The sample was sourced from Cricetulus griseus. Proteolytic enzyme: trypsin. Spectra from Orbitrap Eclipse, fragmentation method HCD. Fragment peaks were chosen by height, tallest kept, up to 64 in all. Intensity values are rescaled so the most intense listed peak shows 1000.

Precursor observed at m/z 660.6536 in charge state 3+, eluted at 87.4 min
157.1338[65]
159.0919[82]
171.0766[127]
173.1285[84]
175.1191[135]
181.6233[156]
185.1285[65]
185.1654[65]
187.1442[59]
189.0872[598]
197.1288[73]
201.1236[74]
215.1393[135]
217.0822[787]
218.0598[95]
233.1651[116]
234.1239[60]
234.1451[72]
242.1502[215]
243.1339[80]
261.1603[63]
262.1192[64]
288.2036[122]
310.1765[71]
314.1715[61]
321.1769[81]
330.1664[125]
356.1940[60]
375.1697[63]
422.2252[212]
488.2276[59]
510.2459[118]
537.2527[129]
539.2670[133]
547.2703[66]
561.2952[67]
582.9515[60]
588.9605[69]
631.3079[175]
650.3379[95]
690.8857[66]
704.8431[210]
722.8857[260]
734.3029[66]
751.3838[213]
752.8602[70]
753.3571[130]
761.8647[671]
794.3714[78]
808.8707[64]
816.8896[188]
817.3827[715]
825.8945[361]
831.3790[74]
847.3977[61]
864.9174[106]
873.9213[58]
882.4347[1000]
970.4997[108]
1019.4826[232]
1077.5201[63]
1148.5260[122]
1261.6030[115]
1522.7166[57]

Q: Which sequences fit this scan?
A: {"SELQNFLEHMTIDTSSK": "very high, 99%"}

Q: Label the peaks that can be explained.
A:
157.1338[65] n/a
159.0919[82] n/a
171.0766[127] n/a
173.1285[84] n/a
175.1191[135] n/a
181.6233[156] n/a
185.1285[65] n/a
185.1654[65] n/a
187.1442[59] internal TI-CO
189.0872[598] a2
197.1288[73] internal TI-H2O
201.1236[74] n/a
215.1393[135] internal TI
217.0822[787] b2
218.0598[95] n/a
233.1651[116] internal FL-CO
234.1239[60] internal NF-CO
234.1451[72] y2
242.1502[215] internal LQ
243.1339[80] internal EL
261.1603[63] internal FL
262.1192[64] internal NF
288.2036[122] n/a
310.1765[71] n/a
314.1715[61] n/a
321.1769[81] y3
330.1664[125] b3
356.1940[60] internal LQN
375.1697[63] n/a
422.2252[212] y4
488.2276[59] n/a
510.2459[118] y9++
537.2527[129] y5
539.2670[133] n/a
547.2703[66] n/a
561.2952[67] n/a
582.9515[60] n/a
588.9605[69] n/a
631.3079[175] y11++
650.3379[95] y6
690.8857[66] n/a
704.8431[210] y12++
722.8857[260] n/a
734.3029[66] n/a
751.3838[213] y7
752.8602[70] y13-H2O++
753.3571[130] y13-NH3++
761.8647[671] y13++
794.3714[78] n/a
808.8707[64] n/a
816.8896[188] y14-H2O++
817.3827[715] y14-NH3++
825.8945[361] y14++
831.3790[74] n/a
847.3977[61] n/a
864.9174[106] n/a
873.9213[58] n/a
882.4347[1000] n/a
970.4997[108] n/a
1019.4826[232] y9
1077.5201[63] n/a
1148.5260[122] y10
1261.6030[115] y11
1522.7166[57] y13

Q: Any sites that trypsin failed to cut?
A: No, none.